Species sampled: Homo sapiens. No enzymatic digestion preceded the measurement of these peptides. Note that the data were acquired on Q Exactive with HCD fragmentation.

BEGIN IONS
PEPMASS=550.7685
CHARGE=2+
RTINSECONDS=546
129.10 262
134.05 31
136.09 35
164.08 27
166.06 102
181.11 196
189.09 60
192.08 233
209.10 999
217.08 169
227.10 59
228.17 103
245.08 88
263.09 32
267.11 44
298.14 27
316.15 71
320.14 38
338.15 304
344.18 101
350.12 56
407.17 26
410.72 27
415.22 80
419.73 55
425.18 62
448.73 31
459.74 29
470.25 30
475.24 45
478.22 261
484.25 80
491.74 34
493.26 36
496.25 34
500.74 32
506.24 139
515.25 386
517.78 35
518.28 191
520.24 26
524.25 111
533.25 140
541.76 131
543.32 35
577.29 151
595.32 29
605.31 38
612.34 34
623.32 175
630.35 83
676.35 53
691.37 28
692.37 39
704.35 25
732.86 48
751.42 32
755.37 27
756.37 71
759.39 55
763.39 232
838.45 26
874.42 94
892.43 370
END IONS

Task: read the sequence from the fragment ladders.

The 2+ precursor at m/z 550.7685 corresponds to a neutral mass of 1099.522 Da.

Take water plus a proton (19.018) as the start and read the y series from the C-terminus:
y1 134.05: +115.03 = D
y2 263.09: +129.04 = E
y3 350.12: +87.03 = S
y4 478.22: +128.10 = K
y5 577.29: +99.07 = V
y6 676.35: +99.06 = V
y7 763.39: +87.04 = S
y8 892.43: +129.04 = E
MH+ minus the last y ion: 208.10 = tentatively A + H, order unknown

b ions: N-terminus first, starting mass one proton (1.007):
b2 209.10: +208.09 = tentatively A + H, order unknown
b3 338.15: +129.05 = E
b4 425.18: +87.03 = S
b5 524.25: +99.07 = V
b6 623.32: +99.07 = V
b7 751.42: +128.10 = K
b8 838.45: +87.03 = S
Gap between the last b ion and the whole peptide (MH+, less water): 244.07 = tentatively D + E, or M(+15.99) + P, order unknown

What the steps support is [208.09]ESVVKSED; they leave the rest open.

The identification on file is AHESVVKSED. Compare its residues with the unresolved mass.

AH weighs 208.096, for the gap of 208.09.
Its calculated mass is 1099.515 Da, and the precursor gives 1099.522.

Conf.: 99%
Peak annotations: 209.10 is b2+ | 515.25 is y9++ | 892.43 is y8+ | 338.15 is b3+ | 478.22 is y4+ | 763.39 is y7+ | 181.11 is a2+ | 623.32 is b6+ | 217.08 is int(ES) | 577.29 is y5+ | 506.24 is b5-H2O+ | 541.76 is p-H2O++ | 524.25 is b5+ | 228.17 is int(VK) | 874.42 is y8-H2O+ | 245.08 is y2-H2O+ | 484.25 is b9++ | 415.22 is int(ESVV) | 316.15 is int(ESV) | 425.18 is b4+ | 189.09 is int(ES-CO) | 350.12 is y3+ | 419.73 is b8++ | 676.35 is y6+ | 475.24 is b9-H2O++ | 267.11 is int(HE) | 320.14 is b3-H2O+ | 605.31 is b6-H2O+ | 496.25 is a5+ | 263.09 is y2+ | 751.42 is b7+ | 134.05 is y1+ | 595.32 is a6+ | 410.72 is b8-H2O++ | 298.14 is int(ESV-H2O) | 838.45 is b8+ | 407.17 is b4-H2O+